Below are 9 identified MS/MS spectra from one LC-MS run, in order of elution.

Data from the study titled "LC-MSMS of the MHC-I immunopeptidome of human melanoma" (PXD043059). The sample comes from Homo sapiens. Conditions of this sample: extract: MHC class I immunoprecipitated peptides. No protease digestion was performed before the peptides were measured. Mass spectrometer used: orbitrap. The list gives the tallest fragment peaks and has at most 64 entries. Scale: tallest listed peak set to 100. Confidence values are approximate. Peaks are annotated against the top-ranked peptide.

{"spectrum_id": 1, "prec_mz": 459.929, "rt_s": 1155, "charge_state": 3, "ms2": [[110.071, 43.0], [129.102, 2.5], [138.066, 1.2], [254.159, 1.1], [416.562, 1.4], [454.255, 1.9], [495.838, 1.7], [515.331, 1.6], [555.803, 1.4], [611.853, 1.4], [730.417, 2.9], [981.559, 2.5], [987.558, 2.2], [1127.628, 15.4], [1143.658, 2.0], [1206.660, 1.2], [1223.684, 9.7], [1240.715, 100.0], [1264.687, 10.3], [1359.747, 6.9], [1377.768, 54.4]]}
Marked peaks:
515.331	y4
730.417	y6 +SQ
987.558	y8 +KE
1143.658	y9 +R
1240.715	y10 +P
1223.684	y10-NH3
611.853	y10-H2O²⁺
454.255	precursor-NH3³⁺
1377.768	precursor
254.159	internal PR
110.071	Imm-H
Matches:
1. HPRKESQVRQL (99%)
Chemical formula: C58H100N22O17
Matched intensity: 83%
Cleavages seen: 5 of 10
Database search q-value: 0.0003

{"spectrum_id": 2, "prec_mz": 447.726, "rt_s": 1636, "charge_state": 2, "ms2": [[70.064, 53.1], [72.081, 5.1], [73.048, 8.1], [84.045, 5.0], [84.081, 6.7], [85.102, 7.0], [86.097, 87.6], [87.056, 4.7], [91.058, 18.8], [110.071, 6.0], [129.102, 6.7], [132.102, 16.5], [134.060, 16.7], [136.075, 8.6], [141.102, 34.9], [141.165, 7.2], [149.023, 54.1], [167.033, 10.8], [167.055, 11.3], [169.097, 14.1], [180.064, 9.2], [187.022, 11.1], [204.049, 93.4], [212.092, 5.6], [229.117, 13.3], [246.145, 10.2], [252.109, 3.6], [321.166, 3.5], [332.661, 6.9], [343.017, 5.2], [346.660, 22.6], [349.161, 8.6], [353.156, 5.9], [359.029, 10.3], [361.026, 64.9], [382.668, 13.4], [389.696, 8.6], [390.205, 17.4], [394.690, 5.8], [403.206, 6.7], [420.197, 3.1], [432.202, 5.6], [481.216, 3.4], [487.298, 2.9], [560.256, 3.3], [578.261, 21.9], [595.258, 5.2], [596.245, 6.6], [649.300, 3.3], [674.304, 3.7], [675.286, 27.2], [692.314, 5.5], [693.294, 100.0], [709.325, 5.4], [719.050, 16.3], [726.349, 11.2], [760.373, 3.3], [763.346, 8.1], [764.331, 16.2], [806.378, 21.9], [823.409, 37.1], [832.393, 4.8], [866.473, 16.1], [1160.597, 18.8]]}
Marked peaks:
132.102	y1 +L
246.145	y2 +N
726.349	y7
823.409	y8 +P
169.097	b2 +AP
420.197	b5 +GGH
649.300	b7 +TQ
763.346	b8 +N
229.117	y2-NH3
709.325	y7-NH3
806.378	y8-NH3
403.206	y8-H2O²⁺
141.102	a2
252.109	internal GGH
349.161	internal PGGH
353.156	internal GGHT
481.216	internal HTQN
70.064	Imm-P
84.045	Imm-Q-NH3
86.097	Imm-L/I
87.056	Imm-N
110.071	Imm-H
Matches:
1. APGGHTQNL (95%)
Chemical formula: C37H59N13O13
Matched intensity: 34%
Cleavages seen: 5 of 8
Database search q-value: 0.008

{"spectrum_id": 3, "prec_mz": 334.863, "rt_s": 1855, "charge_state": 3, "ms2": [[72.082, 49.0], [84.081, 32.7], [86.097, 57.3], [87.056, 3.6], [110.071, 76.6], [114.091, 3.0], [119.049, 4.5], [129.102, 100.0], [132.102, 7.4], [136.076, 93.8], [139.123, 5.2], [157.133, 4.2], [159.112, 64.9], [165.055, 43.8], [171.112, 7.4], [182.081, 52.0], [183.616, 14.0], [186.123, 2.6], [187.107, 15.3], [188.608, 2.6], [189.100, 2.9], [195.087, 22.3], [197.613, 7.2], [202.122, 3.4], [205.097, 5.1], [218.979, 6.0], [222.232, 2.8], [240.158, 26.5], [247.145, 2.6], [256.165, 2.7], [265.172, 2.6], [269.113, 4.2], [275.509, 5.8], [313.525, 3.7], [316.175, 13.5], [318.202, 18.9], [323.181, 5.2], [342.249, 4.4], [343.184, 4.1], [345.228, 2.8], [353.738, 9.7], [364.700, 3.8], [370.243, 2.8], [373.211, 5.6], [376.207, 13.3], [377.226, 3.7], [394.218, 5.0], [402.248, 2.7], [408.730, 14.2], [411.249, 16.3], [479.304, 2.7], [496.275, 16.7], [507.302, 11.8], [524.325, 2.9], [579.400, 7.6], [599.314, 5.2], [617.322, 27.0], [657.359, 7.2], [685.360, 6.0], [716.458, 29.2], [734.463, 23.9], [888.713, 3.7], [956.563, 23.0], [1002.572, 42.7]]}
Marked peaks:
182.081	y1 +Y
269.113	y2 +S
496.275	y4 +KV
195.087	b2 +HG
323.181	b3 +K
394.218	b4 +A
197.613	b4²⁺
507.302	b5 +I
318.202	b6²⁺ +K
734.463	b7 +V
411.249	b8²⁺ +S
376.207	b4-H2O
188.608	b4-H2O²⁺
189.100	b4-NH3²⁺
716.458	b7-H2O
402.248	b8-H2O²⁺
479.304	a5
1002.572	precursor
159.112	internal VS-CO
186.123	internal GK
187.107	internal VS
370.243	internal GKAI
72.082	Imm-V
84.081	Imm-K-NH3
86.097	Imm-L/I
110.071	Imm-H
136.076	Imm-Y
Matches:
1. HGKAIKVSY (99%)
Chemical formula: C46H75N13O12
Matched intensity: 63%
Cleavages seen: 7 of 8
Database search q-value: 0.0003

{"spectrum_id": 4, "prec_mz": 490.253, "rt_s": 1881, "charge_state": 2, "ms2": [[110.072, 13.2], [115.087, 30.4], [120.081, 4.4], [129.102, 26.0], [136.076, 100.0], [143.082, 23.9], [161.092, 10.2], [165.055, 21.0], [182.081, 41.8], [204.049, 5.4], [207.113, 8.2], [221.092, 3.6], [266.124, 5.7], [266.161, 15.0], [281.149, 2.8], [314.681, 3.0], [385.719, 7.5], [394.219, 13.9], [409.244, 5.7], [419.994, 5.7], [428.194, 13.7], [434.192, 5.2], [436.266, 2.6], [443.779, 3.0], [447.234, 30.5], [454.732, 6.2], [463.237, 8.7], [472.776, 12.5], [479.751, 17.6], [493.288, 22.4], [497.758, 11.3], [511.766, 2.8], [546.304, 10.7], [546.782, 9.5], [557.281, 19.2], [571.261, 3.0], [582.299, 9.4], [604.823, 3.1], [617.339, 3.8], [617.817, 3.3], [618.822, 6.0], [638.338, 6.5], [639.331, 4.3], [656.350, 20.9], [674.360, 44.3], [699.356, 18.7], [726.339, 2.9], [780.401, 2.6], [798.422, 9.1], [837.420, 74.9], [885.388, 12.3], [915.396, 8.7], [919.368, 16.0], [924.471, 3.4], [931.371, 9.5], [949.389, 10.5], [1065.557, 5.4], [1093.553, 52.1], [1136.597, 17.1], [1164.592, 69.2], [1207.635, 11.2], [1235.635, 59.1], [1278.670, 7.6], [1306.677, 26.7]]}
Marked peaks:
182.081	y1 +Y
281.149	y2 +V
409.244	y3 +K
546.304	y4 +H
617.339	y5 +A
674.360	y6 +G
837.420	y7 +Y
454.732	y8²⁺ +A
143.082	b2 +AA
571.261	b6
699.356	b7 +K
798.422	b8 +V
115.087	a2
266.124	internal GAH
394.219	internal GAHK
436.266	internal AHKV
110.072	Imm-H
136.076	Imm-Y
Matches:
1. AAYGAHKVY (99%)
Chemical formula: C46H66N12O12
Matched intensity: 39%
Cleavages seen: 8 of 8
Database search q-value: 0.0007

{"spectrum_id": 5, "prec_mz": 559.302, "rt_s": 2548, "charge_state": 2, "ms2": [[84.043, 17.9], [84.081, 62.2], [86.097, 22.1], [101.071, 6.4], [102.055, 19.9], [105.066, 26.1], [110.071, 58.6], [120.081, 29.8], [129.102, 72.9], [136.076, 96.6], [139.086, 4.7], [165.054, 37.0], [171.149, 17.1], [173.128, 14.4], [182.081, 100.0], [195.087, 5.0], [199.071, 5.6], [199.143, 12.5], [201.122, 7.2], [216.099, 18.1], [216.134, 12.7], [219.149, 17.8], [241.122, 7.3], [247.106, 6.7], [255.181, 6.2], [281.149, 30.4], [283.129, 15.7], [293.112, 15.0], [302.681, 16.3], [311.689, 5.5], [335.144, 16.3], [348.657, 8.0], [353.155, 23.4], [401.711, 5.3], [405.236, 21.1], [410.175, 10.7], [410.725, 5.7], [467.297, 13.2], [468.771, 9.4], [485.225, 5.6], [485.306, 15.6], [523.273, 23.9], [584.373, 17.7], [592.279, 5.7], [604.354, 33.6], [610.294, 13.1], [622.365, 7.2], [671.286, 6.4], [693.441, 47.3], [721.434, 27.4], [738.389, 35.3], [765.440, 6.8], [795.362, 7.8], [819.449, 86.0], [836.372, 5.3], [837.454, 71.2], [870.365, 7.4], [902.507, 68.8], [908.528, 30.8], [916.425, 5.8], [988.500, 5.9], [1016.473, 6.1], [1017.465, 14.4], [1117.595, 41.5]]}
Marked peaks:
182.081	y1 +Y
281.149	y2 +V
765.440	y7
902.507	y8 +H
216.099	b2 +SQ
353.155	b3 +H
410.175	b4 +G
610.294	b6 +LS
738.389	b7 +K
837.454	b8 +V
468.771	b9²⁺ +V
199.071	b2-NH3
335.144	b3-H2O
592.279	b6-H2O
819.449	b8-H2O
410.725	b8-NH3²⁺
1117.595	precursor
171.149	internal VV-CO
173.128	internal LS-CO
195.087	internal HG
199.143	internal VV
201.122	internal LS
216.134	internal SK
84.043	Imm-Q-NH3
84.081	Imm-K-NH3
86.097	Imm-L/I
101.071	Imm-Q
110.071	Imm-H
136.076	Imm-Y
Matches:
1. SQHGLSKVVY (99%)
Chemical formula: C50H80N14O15
Matched intensity: 60%
Cleavages seen: 7 of 9
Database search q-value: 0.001

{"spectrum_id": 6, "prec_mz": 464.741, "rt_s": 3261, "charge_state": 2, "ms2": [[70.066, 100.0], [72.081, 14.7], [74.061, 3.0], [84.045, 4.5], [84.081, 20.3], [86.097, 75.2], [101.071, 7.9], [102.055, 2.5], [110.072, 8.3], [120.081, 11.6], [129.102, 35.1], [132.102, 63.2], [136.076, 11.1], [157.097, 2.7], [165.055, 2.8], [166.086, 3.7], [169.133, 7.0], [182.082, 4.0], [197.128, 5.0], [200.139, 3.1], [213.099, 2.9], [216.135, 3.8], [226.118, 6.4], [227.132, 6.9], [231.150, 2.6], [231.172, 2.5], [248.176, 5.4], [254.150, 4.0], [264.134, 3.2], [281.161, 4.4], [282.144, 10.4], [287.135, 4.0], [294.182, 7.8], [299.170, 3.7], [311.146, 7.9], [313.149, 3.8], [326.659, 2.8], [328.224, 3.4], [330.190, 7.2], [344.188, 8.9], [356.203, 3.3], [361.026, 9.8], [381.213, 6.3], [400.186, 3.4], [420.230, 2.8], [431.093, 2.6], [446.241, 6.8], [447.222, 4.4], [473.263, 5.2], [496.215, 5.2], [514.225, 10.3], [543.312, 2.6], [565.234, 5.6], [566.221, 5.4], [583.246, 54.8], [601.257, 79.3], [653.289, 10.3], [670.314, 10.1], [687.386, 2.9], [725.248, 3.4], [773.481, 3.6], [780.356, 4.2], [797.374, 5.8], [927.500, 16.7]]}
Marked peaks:
132.102	y1 +L
231.172	y2 +V
328.224	y3 +P
313.149	b3 +SPQ
400.186	b4 +S
514.225	b5 +N
601.257	b6 +S
797.374	b8 +PV
496.215	b5-H2O
583.246	b6-H2O
780.356	b8-NH3
157.097	a2
169.133	internal PV-CO
197.128	internal PV
226.118	internal PQ
70.066	Imm-P
72.081	Imm-V
84.045	Imm-Q-NH3
86.097	Imm-L/I
101.071	Imm-Q
Matches:
1. SPQSNSPVL (99%)
Chemical formula: C39H65N11O15
Matched intensity: 61%
Cleavages seen: 6 of 8
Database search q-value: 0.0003

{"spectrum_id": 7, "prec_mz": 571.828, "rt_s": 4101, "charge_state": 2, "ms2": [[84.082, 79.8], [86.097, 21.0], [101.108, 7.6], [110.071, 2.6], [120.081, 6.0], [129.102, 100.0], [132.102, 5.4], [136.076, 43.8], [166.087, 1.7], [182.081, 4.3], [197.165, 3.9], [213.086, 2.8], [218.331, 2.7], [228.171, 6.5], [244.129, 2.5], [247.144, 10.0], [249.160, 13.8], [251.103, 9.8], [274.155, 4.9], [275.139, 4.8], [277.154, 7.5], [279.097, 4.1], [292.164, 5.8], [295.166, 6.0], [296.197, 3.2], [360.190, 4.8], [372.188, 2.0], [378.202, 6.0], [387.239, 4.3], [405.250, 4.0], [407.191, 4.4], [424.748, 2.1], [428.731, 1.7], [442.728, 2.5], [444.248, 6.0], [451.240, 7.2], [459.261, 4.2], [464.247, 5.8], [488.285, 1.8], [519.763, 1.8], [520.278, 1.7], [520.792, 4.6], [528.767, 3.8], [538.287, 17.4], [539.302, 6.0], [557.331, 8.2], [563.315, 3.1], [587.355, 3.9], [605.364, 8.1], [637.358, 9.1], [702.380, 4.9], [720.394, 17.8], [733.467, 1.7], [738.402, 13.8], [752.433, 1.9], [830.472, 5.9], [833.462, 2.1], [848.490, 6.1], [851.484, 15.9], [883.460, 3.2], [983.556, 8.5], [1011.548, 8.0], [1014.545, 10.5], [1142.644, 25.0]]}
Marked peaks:
132.102	y1 +L
295.166	y2 +Y
538.287	y4 +KD
637.358	y5 +V
738.402	y6 +T
851.484	y7 +L
1014.545	y8 +Y
292.164	b2 +KY
405.250	b3 +L
605.364	b5 +TV
733.467	b6 +K
848.490	b7 +D
424.748	b7²⁺
1011.548	b8 +Y
277.154	y2-H2O
520.278	y4-H2O
720.394	y6-H2O
274.155	b2-H2O
275.139	b2-NH3
387.239	b3-H2O
488.285	b4-H2O
587.355	b5-H2O
830.472	b7-H2O
101.108	a1
983.556	a8
563.315	precursor-NH3²⁺
1142.644	precursor
360.190	internal YLT-H2O
378.202	internal YLT
407.191	internal KDY
444.248	internal TVKD
84.082	Imm-K-NH3
86.097	Imm-L/I
136.076	Imm-Y
Matches:
1. KYLTVKDYL (99%)
Chemical formula: C55H87N11O15
Matched intensity: 62%
Cleavages seen: 8 of 8
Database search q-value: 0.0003

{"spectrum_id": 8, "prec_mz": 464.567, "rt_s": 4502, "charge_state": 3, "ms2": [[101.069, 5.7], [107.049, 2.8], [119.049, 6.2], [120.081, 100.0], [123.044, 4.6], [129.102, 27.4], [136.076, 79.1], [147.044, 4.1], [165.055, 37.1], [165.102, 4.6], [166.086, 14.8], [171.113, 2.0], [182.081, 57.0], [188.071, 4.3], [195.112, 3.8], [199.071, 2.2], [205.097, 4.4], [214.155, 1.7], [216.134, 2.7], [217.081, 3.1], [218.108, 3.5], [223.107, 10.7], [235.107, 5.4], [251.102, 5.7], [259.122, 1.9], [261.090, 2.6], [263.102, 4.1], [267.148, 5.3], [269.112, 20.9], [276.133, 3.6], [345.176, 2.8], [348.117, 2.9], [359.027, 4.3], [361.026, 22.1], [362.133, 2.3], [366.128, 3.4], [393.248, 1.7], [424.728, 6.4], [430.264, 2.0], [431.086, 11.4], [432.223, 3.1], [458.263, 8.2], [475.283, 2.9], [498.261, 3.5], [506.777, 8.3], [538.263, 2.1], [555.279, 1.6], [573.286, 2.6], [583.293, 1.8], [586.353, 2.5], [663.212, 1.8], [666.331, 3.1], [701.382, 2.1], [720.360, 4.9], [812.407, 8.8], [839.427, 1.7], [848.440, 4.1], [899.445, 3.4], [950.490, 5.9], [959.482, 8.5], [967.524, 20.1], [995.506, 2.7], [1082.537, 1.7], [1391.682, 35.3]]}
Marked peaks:
182.081	y1 +Y
269.112	y2 +S
216.134	b2 +KS
345.176	b3 +E
458.263	b4 +L
586.353	b5 +K
701.382	b6 +D
848.440	b7 +F
424.728	b7²⁺
995.506	b8 +F
498.261	b8²⁺
251.102	y2-H2O
430.264	a4
967.524	a8
1391.682	precursor
199.071	internal SE-H2O
217.081	internal SE
235.107	internal DF-CO
263.102	internal DF
276.133	internal FQ
538.263	internal KDFF
101.069	Imm-Q
120.081	Imm-F
136.076	Imm-Y
Matches:
1. KSELKDFFQSY (99%)
Chemical formula: C65H94N14O20
Matched intensity: 60%
Cleavages seen: 9 of 10
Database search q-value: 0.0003

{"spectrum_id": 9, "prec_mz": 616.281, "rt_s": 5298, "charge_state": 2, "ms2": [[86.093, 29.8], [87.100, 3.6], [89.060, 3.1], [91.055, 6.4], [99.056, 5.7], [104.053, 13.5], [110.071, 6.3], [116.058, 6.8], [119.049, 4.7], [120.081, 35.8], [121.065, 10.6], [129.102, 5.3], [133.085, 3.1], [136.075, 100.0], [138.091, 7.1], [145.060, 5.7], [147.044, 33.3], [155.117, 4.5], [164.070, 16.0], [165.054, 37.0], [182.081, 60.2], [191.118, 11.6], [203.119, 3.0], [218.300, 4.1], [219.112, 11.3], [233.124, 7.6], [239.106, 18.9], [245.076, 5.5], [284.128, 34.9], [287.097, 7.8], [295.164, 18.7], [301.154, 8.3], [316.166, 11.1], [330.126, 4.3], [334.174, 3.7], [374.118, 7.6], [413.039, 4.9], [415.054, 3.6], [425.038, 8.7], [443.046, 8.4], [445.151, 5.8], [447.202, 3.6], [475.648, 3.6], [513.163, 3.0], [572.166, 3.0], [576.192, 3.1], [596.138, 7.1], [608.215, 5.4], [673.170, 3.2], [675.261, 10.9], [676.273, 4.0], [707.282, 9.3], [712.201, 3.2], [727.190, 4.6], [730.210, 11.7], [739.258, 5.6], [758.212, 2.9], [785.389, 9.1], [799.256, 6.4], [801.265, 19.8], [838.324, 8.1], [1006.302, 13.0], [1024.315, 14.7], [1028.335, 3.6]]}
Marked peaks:
182.081	y1 +Y
295.164	y2 +L
675.261	b6
838.324	b7 +Y
164.070	y1-H2O
203.119	a2
334.174	internal AYV
374.118	internal DEE
86.093	Imm-L/I
104.053	Imm-M
136.075	Imm-Y
Matches:
1. VMDEEAYVLY (90%)
Chemical formula: C56H82N10O19S
Matched intensity: 36%
Cleavages seen: 4 of 9
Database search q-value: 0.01